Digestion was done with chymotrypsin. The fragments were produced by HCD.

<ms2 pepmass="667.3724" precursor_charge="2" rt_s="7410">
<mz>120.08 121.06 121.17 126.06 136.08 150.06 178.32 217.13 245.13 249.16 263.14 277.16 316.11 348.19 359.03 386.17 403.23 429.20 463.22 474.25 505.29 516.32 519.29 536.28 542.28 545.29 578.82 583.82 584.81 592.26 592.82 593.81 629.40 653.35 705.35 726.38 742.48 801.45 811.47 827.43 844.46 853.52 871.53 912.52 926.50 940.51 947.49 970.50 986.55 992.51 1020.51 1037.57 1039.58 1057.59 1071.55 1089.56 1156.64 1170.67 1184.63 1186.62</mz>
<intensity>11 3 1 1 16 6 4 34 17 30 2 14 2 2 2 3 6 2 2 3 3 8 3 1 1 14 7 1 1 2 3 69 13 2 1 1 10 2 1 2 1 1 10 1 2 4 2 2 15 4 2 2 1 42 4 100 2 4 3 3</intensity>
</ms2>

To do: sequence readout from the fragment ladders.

Precursor neutral mass is 1332.730 Da (m/z 667.3724, charge state 2+).

y series, C-terminal end first, starting from the mass of water plus a proton (19.018):
y(n) 403.23: +384.21 = a gap, not read here
y(n) 516.32: +113.09 = L/I
y(n) 629.40: +113.08 = L/I
y(n) 742.48: +113.08 = L/I
y(n) 871.53: +129.05 = E
y(n) 986.55: +115.02 = D
y(n) 1057.59: +71.04 = A
y(n) 1170.67: +113.08 = L/I
Gap from the last y ion to MH+: 163.07 = Y

Reading the b ions from the N-terminus, with a proton (1.007) as the start:
b2 277.16: +276.15 = tentatively L/I + Y, order unknown
b3 348.19: +71.03 = A
b4 463.22: +115.03 = D
b5 592.26: +129.04 = E
b6 705.35: +113.09 = L/I

Sequence with mass gaps: YLADELLL{384.21}. Read L as L or I.

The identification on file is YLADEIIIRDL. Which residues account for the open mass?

384.21 Da is RDL, whose residues add up to 384.212.
The peptide's calculated mass is 1332.729 Da.

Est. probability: 0.99
Matched peaks:
403.23: y3
516.32: y4
629.40: y5
742.48: y6
871.53: y7
986.55: y8
1057.59: y9
1170.67: y10
277.16: b2
348.19: b3
463.22: b4
592.26: b5
705.35: b6
853.52: y7-H2O
1039.58: y9-H2O
1184.63: b10-H2O
592.82: b10-H2O++
249.16: a2
316.11: int. ADE
429.20: int. LADE
136.08: imm Y